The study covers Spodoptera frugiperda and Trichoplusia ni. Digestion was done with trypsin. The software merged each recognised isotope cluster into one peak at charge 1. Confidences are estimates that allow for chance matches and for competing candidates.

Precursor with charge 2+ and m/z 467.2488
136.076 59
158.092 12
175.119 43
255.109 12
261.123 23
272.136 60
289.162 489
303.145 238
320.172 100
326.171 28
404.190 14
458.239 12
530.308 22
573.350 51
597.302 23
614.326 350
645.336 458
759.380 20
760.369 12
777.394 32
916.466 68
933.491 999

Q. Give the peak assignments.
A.
m/z 136.076: immonium Y
m/z 158.092: y(1)-NH3
m/z 175.119: y(1)
m/z 272.136: y(2)-NH3
m/z 289.162: y(2)
m/z 303.145: b(2)-NH3
m/z 320.172: b(2)
m/z 326.171: internal PLD
m/z 404.190: y(3)
m/z 530.308: b(4)
m/z 597.302: y(5)-NH3
m/z 614.326: y(5)
m/z 645.336: b(5)
m/z 759.380: b(6)
m/z 933.491: p

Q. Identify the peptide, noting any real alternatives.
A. YRPLDNR (98%)

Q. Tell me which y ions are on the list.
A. y1, y2, y3 and y5.

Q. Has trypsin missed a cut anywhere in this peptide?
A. There are none.

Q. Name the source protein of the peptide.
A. dihydrofolate reductase (LOC113504124, A0A7E5WNX6, Trichoplusia ni), residues 65 to 71 (shared; other genes: 1).

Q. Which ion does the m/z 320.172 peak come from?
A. m/z 320.172 = b(2); the first 2 residues (YR), charge 1+.